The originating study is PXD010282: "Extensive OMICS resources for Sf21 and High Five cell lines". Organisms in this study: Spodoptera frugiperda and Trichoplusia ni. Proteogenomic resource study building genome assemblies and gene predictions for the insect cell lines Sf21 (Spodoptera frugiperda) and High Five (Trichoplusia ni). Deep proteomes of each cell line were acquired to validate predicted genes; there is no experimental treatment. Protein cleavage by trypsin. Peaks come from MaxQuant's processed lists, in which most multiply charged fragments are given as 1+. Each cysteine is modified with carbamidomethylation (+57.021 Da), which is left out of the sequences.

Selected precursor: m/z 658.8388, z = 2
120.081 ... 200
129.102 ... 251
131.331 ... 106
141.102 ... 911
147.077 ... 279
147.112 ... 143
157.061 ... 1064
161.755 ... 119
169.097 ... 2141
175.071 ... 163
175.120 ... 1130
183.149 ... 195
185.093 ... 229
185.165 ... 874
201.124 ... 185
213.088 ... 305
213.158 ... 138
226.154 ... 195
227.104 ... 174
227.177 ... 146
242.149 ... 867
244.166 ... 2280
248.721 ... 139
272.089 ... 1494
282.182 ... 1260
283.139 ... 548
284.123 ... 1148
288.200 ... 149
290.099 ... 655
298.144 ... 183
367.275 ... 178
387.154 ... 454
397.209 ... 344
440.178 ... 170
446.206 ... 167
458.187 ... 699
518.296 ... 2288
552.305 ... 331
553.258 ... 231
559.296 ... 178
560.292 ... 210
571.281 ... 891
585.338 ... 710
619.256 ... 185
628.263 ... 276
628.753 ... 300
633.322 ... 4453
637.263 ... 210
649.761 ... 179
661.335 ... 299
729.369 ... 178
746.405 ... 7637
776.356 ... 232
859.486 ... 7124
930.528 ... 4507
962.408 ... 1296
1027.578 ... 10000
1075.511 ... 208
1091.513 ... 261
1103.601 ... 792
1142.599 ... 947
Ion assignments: 175.120 is y1 +R; 518.296 is y4 +TLE; 633.322 is y5 +D; 746.405 is y6 +L; 859.486 is y7 +L; 930.528 is y8 +A; 1027.578 is y9 +P; 1142.599 is y10 +D; 175.071 is b2 +SS; 290.099 is b3 +D; 387.154 is b4 +P; 458.187 is b5 +A; 571.281 is b6 +L; 729.369 is y6-NH3; 157.061 is b2-H2O; 272.089 is b3-H2O; 440.178 is b5-H2O; 553.258 is b6-H2O; 147.077 is a2; 141.102 is internal PA-CO; 169.097 is internal PA; 185.093 is internal DP-CO; 213.088 is internal DP; 227.177 is internal LL; 282.182 is internal PAL; 284.123 is internal DPA; 397.209 is internal DPAL
Best match: SSDPALLDTLER
Estimated confidence: high
Modifications: none | Formula: C55H93N15O22 | Mass error: +0.8 ppm | Matched intensity: 80% | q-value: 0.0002 | Order not shown by the fragments: T9-E11